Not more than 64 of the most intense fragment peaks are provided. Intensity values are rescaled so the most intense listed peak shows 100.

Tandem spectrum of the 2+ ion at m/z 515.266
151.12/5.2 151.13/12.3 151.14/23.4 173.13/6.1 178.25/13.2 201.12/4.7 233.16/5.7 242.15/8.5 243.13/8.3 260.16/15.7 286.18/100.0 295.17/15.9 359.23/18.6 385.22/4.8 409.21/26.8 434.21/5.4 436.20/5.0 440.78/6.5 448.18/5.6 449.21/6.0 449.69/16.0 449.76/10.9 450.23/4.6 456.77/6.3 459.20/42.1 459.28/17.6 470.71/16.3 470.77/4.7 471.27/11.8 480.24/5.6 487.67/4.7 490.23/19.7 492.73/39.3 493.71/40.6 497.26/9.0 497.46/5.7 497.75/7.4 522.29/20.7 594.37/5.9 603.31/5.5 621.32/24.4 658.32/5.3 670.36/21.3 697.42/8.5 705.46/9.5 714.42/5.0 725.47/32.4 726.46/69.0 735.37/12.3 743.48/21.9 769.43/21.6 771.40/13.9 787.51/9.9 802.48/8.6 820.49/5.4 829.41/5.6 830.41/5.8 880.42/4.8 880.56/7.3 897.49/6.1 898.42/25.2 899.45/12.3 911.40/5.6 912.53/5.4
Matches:
1. SLSGYINYL (99%)
Modifications: none
Molecular formula: C48H72N10O15
From protein: WD repeat-containing protein 1 (WDR1, O75083)
Neutral mass: 1028.517 Da
Order not fixed by the main ion series: S1-L2, S3-Y5, Y8-L9
Ion assignments:
151.12/5.2 [?] 151.13/12.3 [?] 151.14/23.4 [?] 173.13/6.1 [a2] 178.25/13.2 [?] 201.12/4.7 [b2] 233.16/5.7 [?] 242.15/8.5 [?] 243.13/8.3 [?] 260.16/15.7 [a3] 286.18/100.0 [?] 295.17/15.9 [y2] 359.23/18.6 [?] 385.22/4.8 [?] 409.21/26.8 [y3] 434.21/5.4 [?] 436.20/5.0 [?] 440.78/6.5 [?] 448.18/5.6 [?] 449.21/6.0 [?] 449.69/16.0 [?] 449.76/10.9 [?] 450.23/4.6 [?] 456.77/6.3 [?] 459.20/42.1 [?] 459.28/17.6 [?] 470.71/16.3 [?] 470.77/4.7 [?] 471.27/11.8 [?] 480.24/5.6 [?] 487.67/4.7 [?] 490.23/19.7 [b5-H2O] 492.73/39.3 [?] 493.71/40.6 [?] 497.26/9.0 [?] 497.46/5.7 [?] 497.75/7.4 [?] 522.29/20.7 [y4] 594.37/5.9 [?] 603.31/5.5 [b6-H2O] 621.32/24.4 [b6] 658.32/5.3 [?] 670.36/21.3 [?] 697.42/8.5 [?] 705.46/9.5 [?] 714.42/5.0 [?] 725.47/32.4 [?] 726.46/69.0 [?] 735.37/12.3 [b7] 743.48/21.9 [?] 769.43/21.6 [?] 771.40/13.9 [?] 787.51/9.9 [?] 802.48/8.6 [?] 820.49/5.4 [?] 829.41/5.6 [y7] 830.41/5.8 [y7 isotope] 880.42/4.8 [b8-H2O] 880.56/7.3 [?] 897.49/6.1 [?] 898.42/25.2 [?] 899.45/12.3 [?] 911.40/5.6 [?] 912.53/5.4 [?]

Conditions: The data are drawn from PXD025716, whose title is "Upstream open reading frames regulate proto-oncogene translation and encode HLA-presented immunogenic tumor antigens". Species sampled: Homo sapiens. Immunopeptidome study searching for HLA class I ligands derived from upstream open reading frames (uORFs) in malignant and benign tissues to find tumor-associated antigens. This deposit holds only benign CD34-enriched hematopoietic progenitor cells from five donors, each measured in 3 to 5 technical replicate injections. Recorded for this sample: material: CD34-enriched hematopoietic progenitor cells from mobilized blood; clinical group: benign (no hematological malignancy); extract: HLA class I peptides (W6/32 immunoaffinity); method: nano-LC-MS/MS, Orbitrap Fusion Lumos, CID, positive. The workflow contained no protease digestion step. Tandem mass spectra were obtained by CID.